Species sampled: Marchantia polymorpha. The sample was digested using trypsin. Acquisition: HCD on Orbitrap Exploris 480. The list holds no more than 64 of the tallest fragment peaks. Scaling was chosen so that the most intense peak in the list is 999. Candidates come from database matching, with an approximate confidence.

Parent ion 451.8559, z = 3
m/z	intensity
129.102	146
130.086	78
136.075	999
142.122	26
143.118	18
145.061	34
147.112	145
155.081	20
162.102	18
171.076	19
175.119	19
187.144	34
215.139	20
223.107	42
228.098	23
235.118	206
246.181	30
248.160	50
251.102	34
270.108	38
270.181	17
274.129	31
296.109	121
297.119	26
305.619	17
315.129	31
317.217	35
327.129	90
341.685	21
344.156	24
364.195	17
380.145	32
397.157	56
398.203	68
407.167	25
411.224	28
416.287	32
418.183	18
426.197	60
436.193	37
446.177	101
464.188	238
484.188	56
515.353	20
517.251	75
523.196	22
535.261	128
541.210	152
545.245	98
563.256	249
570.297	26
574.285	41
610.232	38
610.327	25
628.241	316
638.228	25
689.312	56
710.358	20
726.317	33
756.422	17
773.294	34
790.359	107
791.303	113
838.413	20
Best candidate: HPGDGVYSGSTC(+45.99)K
ID confidence: firm, 99%
Calculated monoisotopic mass: 1352.5489 Da; Precursor error: -2.3 ppm
Ions assigned:
147.112 y1+
296.109 y2+
397.157 y3+
484.188 y4+
541.210 y5+
628.241 y6+
791.303 y7+
235.118 b2+
407.167 b4+
464.188 b5+
563.256 b6+
726.317 b7+
129.102 y1-H2O+
130.086 y1-NH3+
523.196 y5-H2O+
610.232 y6-H2O+
305.619 y6-H2O++
773.294 y7-H2O+
274.129 b3-H2O+
545.245 b6-H2O+
436.193 a5+
535.261 a6+
446.177 prec-NH3+++
145.061 int. SG
155.081 int. PG
223.107 int. YS-CO
251.102 int. YS
270.108 int. PGD
327.129 int. PGDG
426.197 int. PGDGV
136.075 immonium Y